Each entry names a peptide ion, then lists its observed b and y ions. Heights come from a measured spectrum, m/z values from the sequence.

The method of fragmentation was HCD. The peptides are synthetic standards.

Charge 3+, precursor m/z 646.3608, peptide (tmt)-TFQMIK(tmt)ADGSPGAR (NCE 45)
175.119	779	y1
246.156	40	y2
303.178	30	y3
331.218	310	b1
400.230	280	y4
478.286	210	b2
487.262	40	y5
544.284	999	y6
600.849	30	y10++
604.367	60	b6++
606.345	420	b3
659.311	80	y7
697.399	80	b8++
725.910	30	b9++
730.348	90	y8
737.385	210	b4
769.426	20	b10++
803.932	30	y13++
850.469	100	b5

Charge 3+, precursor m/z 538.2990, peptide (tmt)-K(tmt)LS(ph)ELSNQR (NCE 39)
175.119	999	y1
294.218	729	b1++
303.178	140	y2
350.760	430	b2++
417.220	120	y3
498.780	90	b4++
504.252	350	y4
555.322	60	b5++
587.428	80	b1
617.337	440	y5
655.860	40	b7++
746.379	210	y6

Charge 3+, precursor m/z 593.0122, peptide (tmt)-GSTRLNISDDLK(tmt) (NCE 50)
287.192	395	b1
302.697	23	y3++
316.190	232	b4++
374.224	627	b2
376.276	999	y1
429.753	139	b6++
475.271	627	b3
489.360	859	y2
529.811	46	b8++
604.387	372	y3
631.372	93	b4
644.838	209	b10++
701.380	70	b11++
702.406	70	y10++
719.414	93	y4
744.457	70	b5
806.446	279	y5
858.500	93	b6
919.530	93	y6
1033.573	46	y7
1058.616	46	b8
1173.642	116	b9
1288.669	116	b10

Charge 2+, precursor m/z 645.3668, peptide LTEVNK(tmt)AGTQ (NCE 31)
147.076	629	y1
215.139	250	b2
248.124	200	y2
344.182	230	b3
443.250	210	b4
733.441	450	y5
847.484	999	y6
914.551	400	b6
946.552	569	y7
985.588	290	b7
1042.609	180	b8
1075.594	589	y8

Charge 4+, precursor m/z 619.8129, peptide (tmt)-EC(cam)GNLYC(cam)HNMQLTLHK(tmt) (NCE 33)
257.171	970	y2++
313.713	171	y3++
359.213	57	b1
364.237	86	y4++
376.276	913	y1
420.779	29	y5++
450.922	143	y9+++
484.808	29	y6++
504.266	114	y10+++
513.335	999	y2
519.243	57	b2
550.328	114	y7++
558.620	57	y11+++
576.265	86	b3
596.315	29	y12+++
607.350	371	y8++
626.419	342	y3
632.276	86	b8++
675.879	428	y9++
689.297	371	b9++
690.308	771	b4
700.992	29	b15+++
727.466	228	y4
754.818	257	b10++
755.895	314	y10++
803.392	457	b5
818.847	400	b11++
837.426	114	y11++
840.550	86	y5
875.389	171	b12++
925.913	57	b13++
966.455	171	b6
968.609	29	y6
979.501	29	y14++
1126.486	86	b7

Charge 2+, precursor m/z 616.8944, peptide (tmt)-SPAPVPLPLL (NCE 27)
245.186	60	y2
317.202	30	b1
342.239	999	y3
455.323	10	y4
485.292	60	b3
552.376	170	y5
582.345	20	b4
681.413	509	b5
891.550	420	b7

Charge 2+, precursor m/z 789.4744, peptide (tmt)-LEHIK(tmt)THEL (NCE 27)
343.254	100	b1
398.203	100	y3
472.297	270	b2
499.251	60	y4
540.352	150	b5++
590.876	60	b6++
609.356	130	b3
618.351	90	y8++
659.406	529	b7++
722.440	190	b4
723.927	999	b8++
856.509	160	y5
969.593	110	y6
1079.698	90	b5
1106.652	170	y7
1235.695	110	y8